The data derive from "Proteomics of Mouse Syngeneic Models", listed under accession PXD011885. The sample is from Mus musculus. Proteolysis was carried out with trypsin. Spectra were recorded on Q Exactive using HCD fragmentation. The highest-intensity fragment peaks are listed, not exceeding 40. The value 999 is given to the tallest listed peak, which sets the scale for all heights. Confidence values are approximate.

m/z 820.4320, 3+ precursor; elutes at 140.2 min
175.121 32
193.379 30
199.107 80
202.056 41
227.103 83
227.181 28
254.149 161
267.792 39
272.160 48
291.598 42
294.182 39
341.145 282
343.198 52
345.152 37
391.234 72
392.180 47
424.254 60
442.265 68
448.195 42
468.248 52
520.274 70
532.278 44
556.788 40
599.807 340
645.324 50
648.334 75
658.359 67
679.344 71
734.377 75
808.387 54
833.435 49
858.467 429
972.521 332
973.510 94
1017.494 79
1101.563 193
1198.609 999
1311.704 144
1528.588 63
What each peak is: 199.11 (internal-PE-CO) | 227.10 (internal-PE) | 254.15 (b3-H2O) | 272.16 (b3) | 294.18 (y2) | 341.15 (internal-PEN) | 343.20 (b4) | 391.23 (y3) | 392.18 (internal-VEY) | 424.25 (b5-H2O) | 442.27 (b5) | 468.25 (internal-PLQE) | 520.27 (y4) | 599.81 (y10 2+) | 648.33 (y5) | 679.34 (internal-PENPLQ) | 734.38 (b7) | 833.44 (b8) | 858.47 (y7) | 972.52 (y8) | 1017.49 (b10-H2O) | 1101.56 (y9) | 1198.61 (y10) | 1311.70 (y11)
Best match: ASLAVEYVDSLLPENPLQEPFK (almost certain, 99%)
Modifications: none | Molecular formula: C113H175N25O36 | Mass error: +4.5 ppm | Intensity explained: 85% | Backbone bonds with an ion: 14 of 21 | Neutral mass: 2458.274 Da | Specificity: one end was not made by the enzyme | Residues whose order the peaks leave open: A1-L3, E6-Y7, D9-L11, P16-L17, F21-K22